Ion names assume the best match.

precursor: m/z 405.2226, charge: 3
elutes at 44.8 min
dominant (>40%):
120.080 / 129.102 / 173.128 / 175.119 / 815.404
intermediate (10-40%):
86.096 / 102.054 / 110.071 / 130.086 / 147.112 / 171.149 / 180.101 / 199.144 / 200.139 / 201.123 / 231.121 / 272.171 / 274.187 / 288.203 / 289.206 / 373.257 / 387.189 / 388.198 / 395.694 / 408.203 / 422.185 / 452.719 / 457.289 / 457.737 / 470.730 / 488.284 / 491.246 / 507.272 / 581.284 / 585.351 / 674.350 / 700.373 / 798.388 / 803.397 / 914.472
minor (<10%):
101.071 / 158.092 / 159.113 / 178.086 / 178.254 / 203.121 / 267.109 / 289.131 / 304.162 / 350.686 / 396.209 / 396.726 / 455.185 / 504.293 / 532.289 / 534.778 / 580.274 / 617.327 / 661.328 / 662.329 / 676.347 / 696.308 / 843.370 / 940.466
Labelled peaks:
- 101.07: imm Q
- 158.09: y1-NH3
- 173.13: a2
- 175.12: y1
- 201.12: b2
- 272.17: y2
- 350.69: y6^2
- 408.20: y7^2
- 457.29: y4
- 457.74: y8^2
- 507.27: y9^2
- 585.35: y5
- 700.37: y6
- 815.40: y7
- 914.47: y8
Peptide call: TVVVDDQGKPR (99%)
Molecular formula: C51H88N16O18
Calculated monoisotopic mass: 1212.6463 Da
Mass error: -0.2 ppm
Matched intensity: 36%
Backbone bonds with an ion: 8 of 10
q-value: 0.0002
Neutral mass: 1212.646 Da
Another precursor seems to contribute: FKHEGEDVVR, 3+, precursor 405.88. Ions: y2 274.19, y3 373.26, y4 488.28, y5 617.33, y6 674.35

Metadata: Sample conditions: organism: Saccharomyces cerevisiae. Proteins were digested with trypsin. These are HCD spectra.